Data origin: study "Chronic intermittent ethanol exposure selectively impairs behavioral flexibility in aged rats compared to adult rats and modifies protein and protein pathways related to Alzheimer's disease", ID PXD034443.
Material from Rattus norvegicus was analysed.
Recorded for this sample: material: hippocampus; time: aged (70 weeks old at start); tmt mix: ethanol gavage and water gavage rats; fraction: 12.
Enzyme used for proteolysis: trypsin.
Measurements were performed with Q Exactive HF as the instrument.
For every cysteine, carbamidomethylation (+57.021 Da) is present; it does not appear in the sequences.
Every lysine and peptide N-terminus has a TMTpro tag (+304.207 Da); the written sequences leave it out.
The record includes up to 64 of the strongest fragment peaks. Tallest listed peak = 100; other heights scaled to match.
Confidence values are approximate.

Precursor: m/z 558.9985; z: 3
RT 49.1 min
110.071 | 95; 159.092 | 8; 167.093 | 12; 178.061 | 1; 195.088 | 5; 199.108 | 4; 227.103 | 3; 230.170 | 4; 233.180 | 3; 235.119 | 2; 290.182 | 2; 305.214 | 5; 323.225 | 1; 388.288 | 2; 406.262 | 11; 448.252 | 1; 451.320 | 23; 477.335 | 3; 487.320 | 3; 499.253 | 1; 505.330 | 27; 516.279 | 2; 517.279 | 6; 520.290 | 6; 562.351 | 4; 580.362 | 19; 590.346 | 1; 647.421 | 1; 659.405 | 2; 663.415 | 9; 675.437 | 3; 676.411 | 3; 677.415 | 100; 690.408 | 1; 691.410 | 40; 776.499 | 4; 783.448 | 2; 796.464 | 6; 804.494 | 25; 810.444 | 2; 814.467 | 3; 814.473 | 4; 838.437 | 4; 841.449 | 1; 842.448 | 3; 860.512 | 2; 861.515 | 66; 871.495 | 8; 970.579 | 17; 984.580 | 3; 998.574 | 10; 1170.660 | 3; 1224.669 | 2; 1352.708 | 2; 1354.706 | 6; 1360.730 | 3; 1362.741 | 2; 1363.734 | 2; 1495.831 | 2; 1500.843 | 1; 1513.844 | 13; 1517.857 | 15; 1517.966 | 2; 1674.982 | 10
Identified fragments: 451.320 = y1; 580.362 = y2; 677.415 = y3; 814.473 = y4; 871.495 = y5; 984.580 = y6; 1170.660 = y7; 406.262 = b1; 505.330 = b2; 691.410 = b3; 804.494 = b4; 861.515 = b5; 998.574 = b6; 1224.669 = b8; 562.351 = y2-H2O; 659.405 = y3-H2O; 796.464 = y4-H2O; 487.320 = b2-H2O; 477.335 = a2; 663.415 = a3; 776.499 = a4; 970.579 = a6; 1674.982 = p; 167.093 = GH-CO internal; 195.088 = GH internal; 199.108 = PE-CO internal; 227.103 = PE internal; 235.119 = HP internal; 110.071 = H immonium; 159.092 = W immonium; 305.214 = whole tag
Best candidate: TVWLGHPEK
Est. probability: 0.99
Modified residues: only the fixed ones
Calculated mass: 1673.9750 Da
Precursor mass error: -0.8 ppm
Share of listed intensity explained: 83%
Bonds covered: 8 of 8
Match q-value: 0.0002
From protein: Phospholipid-transporting ATPase (Atp9a, A0A8I6GI47)
Observed mass: 1673.974 Da
Residues whose order the peaks leave open: none